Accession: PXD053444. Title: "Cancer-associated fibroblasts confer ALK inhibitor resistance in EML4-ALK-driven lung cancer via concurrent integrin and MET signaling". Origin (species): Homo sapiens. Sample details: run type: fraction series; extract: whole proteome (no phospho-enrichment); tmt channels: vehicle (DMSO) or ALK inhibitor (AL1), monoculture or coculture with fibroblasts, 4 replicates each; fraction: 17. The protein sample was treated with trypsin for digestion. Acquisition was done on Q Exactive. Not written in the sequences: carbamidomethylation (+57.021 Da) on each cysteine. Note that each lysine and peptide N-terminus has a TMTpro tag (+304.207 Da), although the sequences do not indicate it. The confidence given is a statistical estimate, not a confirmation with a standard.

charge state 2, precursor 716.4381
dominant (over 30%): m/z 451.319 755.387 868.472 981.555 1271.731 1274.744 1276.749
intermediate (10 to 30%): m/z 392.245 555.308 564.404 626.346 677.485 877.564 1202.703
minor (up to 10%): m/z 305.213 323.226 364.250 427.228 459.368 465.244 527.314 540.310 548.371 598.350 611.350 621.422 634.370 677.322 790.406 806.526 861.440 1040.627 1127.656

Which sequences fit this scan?
SYAELIK (confidence 99%)

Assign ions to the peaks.
451.32  y1
564.40  y2
677.49  y3
806.53  y4
877.56  y5
1040.63  y6
392.25  b1
555.31  b2
626.35  b3
755.39  b4
868.47  b5
981.56  b6
364.25  a1
527.31  a2
598.35  a3
305.21  intact tag

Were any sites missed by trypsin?
Zero missed sites.

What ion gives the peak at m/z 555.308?
For m/z 555.308, the assignment is b2: the first 2 residues (SY), charge 1+.